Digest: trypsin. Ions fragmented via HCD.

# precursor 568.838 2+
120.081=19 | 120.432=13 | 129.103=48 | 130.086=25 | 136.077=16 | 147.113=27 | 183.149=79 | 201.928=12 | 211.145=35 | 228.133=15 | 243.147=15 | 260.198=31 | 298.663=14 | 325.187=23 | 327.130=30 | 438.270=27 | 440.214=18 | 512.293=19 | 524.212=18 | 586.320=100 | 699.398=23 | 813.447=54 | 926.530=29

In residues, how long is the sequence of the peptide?
10 amino acid residues.

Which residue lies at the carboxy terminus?
K, lysine.

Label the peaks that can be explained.
147.113 (y1); 260.198 (y2); 586.320 (y5); 699.398 (y6); 813.447 (y7); 926.530 (y8); 512.293 (y9(2+)); 211.145 (b2); 438.270 (b4); 129.103 (y1-18); 130.086 (y1-17); 183.149 (a2); 228.133 (int(IN)); 325.187 (int(PIN)); 327.130 (int(PND)); 440.214 (int(IPND))

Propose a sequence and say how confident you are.
1. LPINIPNDLK, near certain

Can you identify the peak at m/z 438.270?
Ion b4 is the peak at m/z 438.270: the first 4 residues (LPIN), charge 1+.